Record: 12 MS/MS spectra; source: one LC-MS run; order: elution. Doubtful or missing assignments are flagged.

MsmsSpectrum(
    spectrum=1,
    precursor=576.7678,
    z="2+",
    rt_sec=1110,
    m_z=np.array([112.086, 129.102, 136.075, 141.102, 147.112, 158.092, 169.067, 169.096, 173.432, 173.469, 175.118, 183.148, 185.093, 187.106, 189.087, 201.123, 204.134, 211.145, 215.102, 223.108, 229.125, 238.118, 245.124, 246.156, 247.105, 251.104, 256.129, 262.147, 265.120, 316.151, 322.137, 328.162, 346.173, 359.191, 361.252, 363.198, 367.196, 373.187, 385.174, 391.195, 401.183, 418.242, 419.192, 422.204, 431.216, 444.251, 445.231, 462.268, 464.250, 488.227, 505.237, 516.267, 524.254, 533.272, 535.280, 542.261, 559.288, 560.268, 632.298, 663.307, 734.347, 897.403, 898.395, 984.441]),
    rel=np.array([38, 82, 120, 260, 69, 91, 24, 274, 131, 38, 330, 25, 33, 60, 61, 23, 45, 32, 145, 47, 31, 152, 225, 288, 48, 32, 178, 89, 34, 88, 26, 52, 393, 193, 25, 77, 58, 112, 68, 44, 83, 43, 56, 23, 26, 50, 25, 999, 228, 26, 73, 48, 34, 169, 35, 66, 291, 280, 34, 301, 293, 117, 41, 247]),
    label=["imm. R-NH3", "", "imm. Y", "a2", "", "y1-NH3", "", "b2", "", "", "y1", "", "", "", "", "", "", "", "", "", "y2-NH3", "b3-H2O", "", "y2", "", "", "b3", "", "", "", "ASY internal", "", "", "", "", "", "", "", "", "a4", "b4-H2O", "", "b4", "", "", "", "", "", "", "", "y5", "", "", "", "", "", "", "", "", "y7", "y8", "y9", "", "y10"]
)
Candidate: [Delta:H(2)C(2)]-AASYASAGSDAR
P(correct): 85%
Other possibilities: none

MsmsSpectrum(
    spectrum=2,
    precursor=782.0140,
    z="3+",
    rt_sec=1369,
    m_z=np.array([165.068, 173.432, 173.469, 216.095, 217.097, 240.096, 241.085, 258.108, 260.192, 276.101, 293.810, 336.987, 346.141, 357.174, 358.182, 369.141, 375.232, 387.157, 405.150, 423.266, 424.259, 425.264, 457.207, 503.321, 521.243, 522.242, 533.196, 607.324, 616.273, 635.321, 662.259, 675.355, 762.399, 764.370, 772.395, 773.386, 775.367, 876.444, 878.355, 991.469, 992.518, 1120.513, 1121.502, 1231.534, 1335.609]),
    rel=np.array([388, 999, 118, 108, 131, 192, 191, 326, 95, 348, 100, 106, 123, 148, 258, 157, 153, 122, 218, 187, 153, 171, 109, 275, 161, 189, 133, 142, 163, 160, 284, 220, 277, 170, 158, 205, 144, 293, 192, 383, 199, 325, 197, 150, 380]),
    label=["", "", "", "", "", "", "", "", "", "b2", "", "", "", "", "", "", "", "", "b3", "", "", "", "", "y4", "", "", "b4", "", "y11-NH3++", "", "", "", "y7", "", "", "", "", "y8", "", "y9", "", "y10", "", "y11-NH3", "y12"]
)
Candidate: M[Oxidation]QEQEFSLSQEN[Deamidated]NSGDKVEK
P(correct): 95%
Other possibilities: M[Oxidation]QEQEFSLSQENN[Deamidated]SGDKVEK (5%)
The site of the modification is ambiguous.

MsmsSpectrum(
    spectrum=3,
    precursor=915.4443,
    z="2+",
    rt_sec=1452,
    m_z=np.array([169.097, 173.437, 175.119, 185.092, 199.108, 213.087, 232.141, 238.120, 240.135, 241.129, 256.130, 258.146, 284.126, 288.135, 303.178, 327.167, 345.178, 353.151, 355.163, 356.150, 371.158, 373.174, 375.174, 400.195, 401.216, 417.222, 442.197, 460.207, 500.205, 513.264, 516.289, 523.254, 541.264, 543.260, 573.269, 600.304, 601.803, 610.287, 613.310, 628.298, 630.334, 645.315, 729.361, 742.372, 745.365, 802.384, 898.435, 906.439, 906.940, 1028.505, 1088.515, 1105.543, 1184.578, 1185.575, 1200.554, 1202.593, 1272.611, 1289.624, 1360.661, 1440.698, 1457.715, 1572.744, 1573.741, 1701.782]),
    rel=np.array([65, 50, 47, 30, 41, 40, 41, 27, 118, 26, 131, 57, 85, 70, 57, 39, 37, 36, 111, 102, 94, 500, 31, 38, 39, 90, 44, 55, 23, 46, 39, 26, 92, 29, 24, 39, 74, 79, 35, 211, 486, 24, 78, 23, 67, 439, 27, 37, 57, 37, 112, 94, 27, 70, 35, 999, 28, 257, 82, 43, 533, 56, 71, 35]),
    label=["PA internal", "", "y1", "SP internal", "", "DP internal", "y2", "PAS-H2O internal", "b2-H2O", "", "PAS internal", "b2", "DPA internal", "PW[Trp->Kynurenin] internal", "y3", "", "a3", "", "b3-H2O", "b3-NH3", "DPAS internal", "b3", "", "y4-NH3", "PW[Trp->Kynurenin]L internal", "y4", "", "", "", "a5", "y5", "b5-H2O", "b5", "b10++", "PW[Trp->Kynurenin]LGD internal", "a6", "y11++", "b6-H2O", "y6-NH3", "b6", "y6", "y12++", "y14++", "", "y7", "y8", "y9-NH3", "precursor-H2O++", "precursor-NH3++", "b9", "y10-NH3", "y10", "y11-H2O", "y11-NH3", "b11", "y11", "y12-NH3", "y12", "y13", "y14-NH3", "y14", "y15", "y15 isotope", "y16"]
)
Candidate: KEDPASPW[Trp->Kynurenin]LGDNVNAGR
P(correct): 90%
Other possibilities: none

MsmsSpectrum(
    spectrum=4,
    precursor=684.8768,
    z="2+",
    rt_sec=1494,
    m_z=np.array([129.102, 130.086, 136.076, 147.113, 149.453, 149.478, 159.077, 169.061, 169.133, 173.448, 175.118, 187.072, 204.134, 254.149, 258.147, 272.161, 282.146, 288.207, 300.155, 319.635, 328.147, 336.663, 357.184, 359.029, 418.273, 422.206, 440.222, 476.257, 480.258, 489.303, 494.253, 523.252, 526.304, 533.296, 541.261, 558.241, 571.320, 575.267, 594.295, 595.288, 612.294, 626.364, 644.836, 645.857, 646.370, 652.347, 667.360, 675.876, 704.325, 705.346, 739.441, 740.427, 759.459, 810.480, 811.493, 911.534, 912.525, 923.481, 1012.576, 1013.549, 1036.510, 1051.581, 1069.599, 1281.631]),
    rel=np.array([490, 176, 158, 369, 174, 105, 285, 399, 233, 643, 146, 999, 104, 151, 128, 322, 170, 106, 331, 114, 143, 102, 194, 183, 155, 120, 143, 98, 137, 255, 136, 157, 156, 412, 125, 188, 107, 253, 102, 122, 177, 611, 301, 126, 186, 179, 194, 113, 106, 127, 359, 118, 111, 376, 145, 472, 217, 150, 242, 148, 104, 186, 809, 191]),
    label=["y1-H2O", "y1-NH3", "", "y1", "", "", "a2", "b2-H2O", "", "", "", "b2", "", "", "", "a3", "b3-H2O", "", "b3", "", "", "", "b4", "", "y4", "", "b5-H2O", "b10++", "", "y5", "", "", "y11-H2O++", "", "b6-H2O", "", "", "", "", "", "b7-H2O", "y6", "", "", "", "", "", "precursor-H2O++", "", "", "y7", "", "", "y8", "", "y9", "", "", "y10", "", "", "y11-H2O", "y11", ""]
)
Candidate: [Acetyl]-SGLGTTAIHAGTLK
P(correct): 85%
Other possibilities: none

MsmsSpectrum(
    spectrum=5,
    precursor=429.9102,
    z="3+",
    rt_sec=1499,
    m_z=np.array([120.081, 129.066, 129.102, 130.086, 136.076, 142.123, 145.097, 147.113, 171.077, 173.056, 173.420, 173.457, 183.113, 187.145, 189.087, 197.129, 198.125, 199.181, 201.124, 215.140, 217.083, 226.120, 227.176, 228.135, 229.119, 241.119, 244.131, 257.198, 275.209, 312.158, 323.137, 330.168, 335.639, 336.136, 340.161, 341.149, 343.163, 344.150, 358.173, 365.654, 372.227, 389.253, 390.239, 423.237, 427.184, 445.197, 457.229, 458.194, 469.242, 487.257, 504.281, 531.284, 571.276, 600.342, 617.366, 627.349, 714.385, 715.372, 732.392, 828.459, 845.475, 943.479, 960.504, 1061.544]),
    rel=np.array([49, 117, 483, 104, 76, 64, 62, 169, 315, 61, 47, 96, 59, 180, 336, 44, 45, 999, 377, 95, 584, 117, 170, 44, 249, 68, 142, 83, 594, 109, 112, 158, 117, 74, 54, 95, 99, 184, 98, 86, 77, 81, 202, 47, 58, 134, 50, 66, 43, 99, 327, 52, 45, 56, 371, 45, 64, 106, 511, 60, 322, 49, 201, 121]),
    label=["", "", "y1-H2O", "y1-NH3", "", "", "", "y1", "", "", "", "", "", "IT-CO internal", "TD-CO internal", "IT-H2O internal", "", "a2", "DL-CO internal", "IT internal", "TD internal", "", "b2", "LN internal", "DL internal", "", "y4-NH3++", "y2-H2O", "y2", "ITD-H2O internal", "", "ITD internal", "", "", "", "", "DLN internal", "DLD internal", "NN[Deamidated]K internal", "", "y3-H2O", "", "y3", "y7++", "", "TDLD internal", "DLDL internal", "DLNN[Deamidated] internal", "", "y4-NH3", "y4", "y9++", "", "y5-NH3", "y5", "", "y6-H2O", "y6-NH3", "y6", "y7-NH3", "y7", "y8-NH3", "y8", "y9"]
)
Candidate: IITDLDLNN[Deamidated]KK
P(correct): 45%
Other possibilities: LITDLDLNN[Deamidated]KK (45%); IITDLDLN[Deamidated]NKK (5%)

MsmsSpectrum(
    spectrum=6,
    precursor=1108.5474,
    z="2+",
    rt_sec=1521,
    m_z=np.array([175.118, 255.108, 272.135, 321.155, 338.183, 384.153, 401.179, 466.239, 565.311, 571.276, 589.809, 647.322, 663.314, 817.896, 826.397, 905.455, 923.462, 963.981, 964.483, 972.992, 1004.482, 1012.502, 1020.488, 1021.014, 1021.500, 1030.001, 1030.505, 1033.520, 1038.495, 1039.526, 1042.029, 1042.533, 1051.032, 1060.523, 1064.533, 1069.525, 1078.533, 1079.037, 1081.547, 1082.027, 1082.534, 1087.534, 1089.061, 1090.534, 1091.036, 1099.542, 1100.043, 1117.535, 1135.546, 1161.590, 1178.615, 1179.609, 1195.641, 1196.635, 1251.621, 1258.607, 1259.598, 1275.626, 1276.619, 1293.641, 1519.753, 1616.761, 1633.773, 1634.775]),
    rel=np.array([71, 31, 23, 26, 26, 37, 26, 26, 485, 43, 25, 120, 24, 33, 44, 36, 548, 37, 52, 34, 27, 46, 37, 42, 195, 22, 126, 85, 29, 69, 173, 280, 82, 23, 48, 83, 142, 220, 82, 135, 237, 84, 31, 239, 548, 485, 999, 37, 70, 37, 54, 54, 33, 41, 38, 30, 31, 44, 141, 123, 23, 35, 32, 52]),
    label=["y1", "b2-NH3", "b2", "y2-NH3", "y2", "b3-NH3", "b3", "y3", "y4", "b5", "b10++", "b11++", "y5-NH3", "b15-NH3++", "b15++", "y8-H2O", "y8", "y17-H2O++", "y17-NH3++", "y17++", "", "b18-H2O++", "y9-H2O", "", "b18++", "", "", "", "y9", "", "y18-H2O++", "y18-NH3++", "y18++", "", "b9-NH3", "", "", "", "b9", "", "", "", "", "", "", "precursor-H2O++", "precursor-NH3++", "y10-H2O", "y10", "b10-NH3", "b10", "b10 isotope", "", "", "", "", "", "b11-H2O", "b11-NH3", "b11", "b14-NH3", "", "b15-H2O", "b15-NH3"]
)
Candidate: DREVAPAWRPN[Deamidated]GSVDVQYR
P(correct): 99%
Other possibilities: none

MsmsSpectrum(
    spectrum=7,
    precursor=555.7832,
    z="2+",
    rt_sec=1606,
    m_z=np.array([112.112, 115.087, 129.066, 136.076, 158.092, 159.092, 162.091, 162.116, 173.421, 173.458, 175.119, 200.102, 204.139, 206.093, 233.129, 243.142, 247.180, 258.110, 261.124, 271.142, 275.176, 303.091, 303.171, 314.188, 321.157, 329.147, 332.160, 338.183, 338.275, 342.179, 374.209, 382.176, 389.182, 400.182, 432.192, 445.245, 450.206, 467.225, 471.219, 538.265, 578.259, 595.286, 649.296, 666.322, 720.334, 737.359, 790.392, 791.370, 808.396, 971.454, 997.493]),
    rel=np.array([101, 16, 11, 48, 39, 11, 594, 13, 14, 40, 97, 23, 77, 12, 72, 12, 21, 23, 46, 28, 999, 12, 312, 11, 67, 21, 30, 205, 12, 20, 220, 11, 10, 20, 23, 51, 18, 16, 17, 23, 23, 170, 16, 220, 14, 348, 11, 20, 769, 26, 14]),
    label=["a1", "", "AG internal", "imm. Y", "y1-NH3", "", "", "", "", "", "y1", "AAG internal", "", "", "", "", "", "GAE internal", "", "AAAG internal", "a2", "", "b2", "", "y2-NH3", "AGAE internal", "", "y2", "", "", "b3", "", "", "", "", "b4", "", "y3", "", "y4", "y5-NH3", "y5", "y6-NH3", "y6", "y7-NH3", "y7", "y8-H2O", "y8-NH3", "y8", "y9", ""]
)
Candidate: [Delta:H(2)C(2)]-LYAAAGAEYR
P(correct): 85%
Other possibilities: none

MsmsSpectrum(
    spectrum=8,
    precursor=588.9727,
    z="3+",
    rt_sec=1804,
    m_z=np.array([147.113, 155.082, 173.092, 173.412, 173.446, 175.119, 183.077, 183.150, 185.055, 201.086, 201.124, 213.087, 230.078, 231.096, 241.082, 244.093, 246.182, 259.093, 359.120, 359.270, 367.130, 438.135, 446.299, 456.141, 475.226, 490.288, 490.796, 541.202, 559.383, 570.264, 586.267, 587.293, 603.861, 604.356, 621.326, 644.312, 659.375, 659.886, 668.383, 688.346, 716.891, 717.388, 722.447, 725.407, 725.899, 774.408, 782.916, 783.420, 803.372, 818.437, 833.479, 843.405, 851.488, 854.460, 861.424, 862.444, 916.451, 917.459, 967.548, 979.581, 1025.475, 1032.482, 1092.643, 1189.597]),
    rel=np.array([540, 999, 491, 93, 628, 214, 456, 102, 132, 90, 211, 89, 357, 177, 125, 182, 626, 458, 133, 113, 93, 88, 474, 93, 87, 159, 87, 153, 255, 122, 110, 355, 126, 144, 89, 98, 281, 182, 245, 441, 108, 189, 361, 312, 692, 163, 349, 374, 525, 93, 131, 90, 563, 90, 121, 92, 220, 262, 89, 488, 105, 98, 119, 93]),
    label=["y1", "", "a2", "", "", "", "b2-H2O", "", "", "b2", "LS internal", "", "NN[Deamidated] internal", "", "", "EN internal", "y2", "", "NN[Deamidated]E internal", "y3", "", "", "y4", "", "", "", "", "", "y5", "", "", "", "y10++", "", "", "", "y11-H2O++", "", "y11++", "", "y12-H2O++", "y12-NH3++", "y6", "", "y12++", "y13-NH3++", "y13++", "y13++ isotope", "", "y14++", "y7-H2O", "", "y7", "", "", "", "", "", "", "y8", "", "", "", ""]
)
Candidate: EANN[Deamidated]ENIKEYLSIVK
P(correct): 50%
Other possibilities: EAN[Deamidated]NENIKEYLSIVK (50%)
The site of the modification is ambiguous.

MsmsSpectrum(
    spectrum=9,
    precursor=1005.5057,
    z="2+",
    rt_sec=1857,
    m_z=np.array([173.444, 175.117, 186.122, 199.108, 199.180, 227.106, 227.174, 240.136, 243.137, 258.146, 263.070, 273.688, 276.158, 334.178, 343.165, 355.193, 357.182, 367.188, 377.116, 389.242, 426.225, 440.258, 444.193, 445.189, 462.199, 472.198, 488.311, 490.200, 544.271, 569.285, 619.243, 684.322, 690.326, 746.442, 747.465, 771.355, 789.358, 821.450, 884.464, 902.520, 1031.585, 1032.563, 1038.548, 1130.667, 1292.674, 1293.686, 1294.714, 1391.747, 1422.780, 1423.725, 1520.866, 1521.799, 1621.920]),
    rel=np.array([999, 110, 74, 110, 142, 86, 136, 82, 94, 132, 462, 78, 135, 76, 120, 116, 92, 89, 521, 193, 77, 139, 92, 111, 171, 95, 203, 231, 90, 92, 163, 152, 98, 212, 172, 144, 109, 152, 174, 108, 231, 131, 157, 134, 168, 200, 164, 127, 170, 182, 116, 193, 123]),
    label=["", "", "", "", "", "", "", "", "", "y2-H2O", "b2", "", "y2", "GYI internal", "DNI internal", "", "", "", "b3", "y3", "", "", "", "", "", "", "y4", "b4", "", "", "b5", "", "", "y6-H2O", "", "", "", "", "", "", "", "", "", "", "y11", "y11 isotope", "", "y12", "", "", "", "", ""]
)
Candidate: M[Oxidation]DNIEVIENN[Deamidated]GYIVIEK
P(correct): 65%
Other possibilities: M[Oxidation]DNIEVIEN[Deamidated]NGYIVIEK (15%)

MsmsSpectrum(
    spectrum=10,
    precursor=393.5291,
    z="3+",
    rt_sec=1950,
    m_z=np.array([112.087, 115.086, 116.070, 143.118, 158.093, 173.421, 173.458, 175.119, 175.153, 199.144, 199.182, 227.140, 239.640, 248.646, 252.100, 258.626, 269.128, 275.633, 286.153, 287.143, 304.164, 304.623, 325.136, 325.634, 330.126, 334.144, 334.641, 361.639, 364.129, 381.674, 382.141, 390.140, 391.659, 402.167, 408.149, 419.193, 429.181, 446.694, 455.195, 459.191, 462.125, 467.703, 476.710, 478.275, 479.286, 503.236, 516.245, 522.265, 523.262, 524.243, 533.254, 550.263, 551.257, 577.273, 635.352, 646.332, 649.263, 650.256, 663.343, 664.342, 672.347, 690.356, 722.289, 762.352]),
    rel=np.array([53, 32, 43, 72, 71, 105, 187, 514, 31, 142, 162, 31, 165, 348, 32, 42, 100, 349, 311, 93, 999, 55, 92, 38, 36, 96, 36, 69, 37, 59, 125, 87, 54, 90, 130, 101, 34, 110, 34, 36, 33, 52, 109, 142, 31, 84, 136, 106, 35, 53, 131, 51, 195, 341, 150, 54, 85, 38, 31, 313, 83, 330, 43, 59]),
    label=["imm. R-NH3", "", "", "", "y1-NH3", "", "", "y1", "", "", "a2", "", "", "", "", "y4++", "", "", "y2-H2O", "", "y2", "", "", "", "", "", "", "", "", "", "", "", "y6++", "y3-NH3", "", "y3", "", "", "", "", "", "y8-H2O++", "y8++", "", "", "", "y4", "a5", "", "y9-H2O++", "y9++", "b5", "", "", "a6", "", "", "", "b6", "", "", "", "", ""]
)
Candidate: LLGLDLPDER with a calcium ion in place of two protons (+37.947 Da); the site is not settled
P(correct): 90%
Other possibilities: none

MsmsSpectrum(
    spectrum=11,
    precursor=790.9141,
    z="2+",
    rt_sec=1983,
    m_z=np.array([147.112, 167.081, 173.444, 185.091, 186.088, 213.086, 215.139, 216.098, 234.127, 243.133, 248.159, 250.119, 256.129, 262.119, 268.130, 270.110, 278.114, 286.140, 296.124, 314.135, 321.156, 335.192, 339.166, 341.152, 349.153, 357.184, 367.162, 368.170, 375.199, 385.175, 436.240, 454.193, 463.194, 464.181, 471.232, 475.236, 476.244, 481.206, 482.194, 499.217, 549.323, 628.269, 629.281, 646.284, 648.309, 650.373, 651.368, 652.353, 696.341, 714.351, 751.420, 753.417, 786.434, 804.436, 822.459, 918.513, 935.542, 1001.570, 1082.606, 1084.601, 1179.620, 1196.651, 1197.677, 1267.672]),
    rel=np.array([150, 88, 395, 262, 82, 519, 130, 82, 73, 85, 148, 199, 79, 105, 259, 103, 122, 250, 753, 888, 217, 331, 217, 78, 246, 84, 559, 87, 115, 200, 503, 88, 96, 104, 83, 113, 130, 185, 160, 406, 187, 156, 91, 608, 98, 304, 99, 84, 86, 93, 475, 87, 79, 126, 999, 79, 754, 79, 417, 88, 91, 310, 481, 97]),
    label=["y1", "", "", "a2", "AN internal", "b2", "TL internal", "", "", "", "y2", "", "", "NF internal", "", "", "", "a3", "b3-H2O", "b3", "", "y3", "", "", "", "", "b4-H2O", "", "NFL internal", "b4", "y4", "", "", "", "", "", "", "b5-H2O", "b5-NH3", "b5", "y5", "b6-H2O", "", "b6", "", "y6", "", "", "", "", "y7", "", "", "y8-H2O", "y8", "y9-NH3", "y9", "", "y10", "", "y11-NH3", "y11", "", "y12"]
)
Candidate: [Delta:H(2)C(2)]-EGTANFLATTLTSTK
P(correct): 90%
Other possibilities: none

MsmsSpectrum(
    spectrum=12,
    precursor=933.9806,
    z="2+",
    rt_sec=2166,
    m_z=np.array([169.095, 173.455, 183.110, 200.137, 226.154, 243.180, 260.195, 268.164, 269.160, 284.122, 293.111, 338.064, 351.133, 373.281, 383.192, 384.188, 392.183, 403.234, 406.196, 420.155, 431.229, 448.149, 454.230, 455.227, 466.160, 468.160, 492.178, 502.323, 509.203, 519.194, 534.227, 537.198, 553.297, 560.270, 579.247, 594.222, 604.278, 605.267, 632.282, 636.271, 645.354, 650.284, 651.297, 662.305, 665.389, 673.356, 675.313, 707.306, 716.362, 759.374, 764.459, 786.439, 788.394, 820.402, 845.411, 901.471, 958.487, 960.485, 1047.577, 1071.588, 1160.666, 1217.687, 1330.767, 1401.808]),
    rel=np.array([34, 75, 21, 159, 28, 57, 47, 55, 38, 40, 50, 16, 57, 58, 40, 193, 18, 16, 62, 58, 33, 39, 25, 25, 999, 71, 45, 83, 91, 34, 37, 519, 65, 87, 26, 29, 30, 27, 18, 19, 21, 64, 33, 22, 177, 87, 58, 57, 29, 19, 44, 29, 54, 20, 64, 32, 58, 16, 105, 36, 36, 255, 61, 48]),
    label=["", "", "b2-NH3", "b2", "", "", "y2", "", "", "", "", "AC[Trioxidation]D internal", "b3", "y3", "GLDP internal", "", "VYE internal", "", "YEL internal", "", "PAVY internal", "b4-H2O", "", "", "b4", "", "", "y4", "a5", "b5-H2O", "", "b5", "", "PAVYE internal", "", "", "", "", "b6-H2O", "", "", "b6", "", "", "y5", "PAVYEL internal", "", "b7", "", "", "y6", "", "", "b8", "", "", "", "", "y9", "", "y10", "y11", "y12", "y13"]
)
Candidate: KAC[Trioxidation]DALGLDPAVYELLK
P(correct): 35%
Other possibilities: none

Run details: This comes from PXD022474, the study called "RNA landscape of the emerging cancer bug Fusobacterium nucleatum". Sample species: Fusobacterium nucleatum subsp. nucleatum ATCC 23726. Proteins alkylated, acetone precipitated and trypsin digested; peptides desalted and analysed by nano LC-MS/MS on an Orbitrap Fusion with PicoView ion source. The sample: strain: ATCC 23726. For digestion, trypsin was used. Spectra were recorded on Orbitrap Fusion using HCD fragmentation.